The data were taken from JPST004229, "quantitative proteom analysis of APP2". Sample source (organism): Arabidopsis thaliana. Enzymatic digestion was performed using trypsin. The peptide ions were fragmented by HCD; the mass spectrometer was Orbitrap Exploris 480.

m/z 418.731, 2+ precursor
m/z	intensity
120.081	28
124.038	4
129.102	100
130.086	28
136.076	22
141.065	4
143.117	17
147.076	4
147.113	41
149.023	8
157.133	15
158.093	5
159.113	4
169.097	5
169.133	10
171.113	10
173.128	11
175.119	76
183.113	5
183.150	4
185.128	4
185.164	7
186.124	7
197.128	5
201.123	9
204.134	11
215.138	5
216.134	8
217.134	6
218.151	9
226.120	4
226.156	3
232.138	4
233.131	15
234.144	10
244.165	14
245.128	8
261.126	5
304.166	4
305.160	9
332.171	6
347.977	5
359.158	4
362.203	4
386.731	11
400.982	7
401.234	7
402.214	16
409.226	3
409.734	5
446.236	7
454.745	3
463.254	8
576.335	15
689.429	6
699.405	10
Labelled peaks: {"y1": 147.11, "y2": 218.15, "y4": 362.20, "y5": 463.25, "y6": 576.34, "y7": 689.43, "b2": 261.13, "y1-H2O": 129.10, "y1-NH3": 130.09, "y2-NH3": 201.12, "b2-CH4SO": 197.13, "a2": 233.13, "parent-CH4SO(2+)": 386.73}
Top hit: M[+15.9949]ILTSGAK
Match confidence: 99%
Other contenders: none close
PTMs: oxidation on M1; Formula: C35H65N9O12S; Matched intensity: 38%; Cleavages seen: 6 of 7; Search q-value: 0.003; Residues whose order the peaks leave open: S5-G6